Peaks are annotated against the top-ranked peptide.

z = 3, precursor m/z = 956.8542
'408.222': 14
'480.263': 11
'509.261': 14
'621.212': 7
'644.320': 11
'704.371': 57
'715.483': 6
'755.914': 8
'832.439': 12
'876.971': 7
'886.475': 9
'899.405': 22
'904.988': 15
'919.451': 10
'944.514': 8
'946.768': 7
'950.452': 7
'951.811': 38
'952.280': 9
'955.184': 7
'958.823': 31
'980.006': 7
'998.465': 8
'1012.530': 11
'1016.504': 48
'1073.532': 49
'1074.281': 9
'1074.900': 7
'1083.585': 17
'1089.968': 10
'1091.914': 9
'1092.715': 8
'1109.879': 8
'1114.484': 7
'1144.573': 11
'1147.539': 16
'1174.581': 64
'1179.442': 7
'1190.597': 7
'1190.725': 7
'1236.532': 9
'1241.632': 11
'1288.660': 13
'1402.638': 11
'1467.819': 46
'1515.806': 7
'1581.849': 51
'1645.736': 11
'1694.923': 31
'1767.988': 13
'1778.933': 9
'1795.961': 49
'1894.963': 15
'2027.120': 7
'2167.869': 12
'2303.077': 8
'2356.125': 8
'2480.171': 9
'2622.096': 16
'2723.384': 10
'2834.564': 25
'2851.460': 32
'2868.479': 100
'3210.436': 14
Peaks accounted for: 408.222 y_3, 704.371 y_6, 832.439 y_7, 886.475 b_7, 919.451 y_8, 1012.530 b_9-H2O, 1016.504 y_9, 1073.532 y_10, 1144.573 b_10, 1174.581 y_11, 1241.632 b_11, 1467.819 b_13, 1581.849 b_14, 1694.923 b_15, 1778.933 b_16-NH3, 1795.961 b_16, 2868.479 precursor
Candidate: IRM(ox)ENILSGNPLLNLTGPSQPQANFK
ID confidence: 0.90
Calculated monoisotopic mass: 2867.4964 Da
Precursor mass error: +15.5 ppm
Explained intensity: 51%
Bond coverage: 12 of 25
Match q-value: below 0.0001
From protein: Spliceosome-associated protein CWC15 homolog (CWC15, Q9P013)
Organism: Homo sapiens
Order not fixed by the main ion series: I1-L7, S8-N10, P21-A23, N24-K26

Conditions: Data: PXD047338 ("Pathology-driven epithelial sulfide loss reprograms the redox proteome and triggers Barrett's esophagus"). The sample is from Homo sapiens. The digestion used trypsin. MS instrument: timsTOF Pro 2.